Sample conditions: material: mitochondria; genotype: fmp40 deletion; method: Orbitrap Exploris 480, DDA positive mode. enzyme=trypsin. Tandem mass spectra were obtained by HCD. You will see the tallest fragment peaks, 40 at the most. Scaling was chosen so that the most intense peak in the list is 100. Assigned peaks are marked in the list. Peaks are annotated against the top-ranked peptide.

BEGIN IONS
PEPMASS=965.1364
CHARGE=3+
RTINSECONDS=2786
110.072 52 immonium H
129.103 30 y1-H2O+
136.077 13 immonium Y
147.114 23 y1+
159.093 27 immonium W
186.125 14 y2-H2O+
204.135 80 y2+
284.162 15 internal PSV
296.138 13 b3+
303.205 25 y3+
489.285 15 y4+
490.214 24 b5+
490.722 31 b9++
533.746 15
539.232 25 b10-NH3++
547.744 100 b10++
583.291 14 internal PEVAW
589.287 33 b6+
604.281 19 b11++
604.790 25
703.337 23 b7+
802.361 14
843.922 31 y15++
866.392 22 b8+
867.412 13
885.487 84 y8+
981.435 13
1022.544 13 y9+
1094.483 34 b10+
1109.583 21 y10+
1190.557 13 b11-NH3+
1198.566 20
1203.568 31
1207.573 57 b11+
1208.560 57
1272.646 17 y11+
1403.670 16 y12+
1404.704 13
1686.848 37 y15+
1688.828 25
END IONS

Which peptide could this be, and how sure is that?
TGHGHVNYNNIPSVMYSHPEVAWVGK, probability 0.99

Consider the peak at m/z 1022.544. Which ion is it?
m/z 1022.544 corresponds to y9+, i.e. the last 9 residues (HPEVAWVGK), charge 1+.

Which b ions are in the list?
b3, b5, b6, b7, b8, b9, b10 and b11.

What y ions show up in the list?
y1, y2, y3, y4, y8, y9, y10, y11, y12 and y15.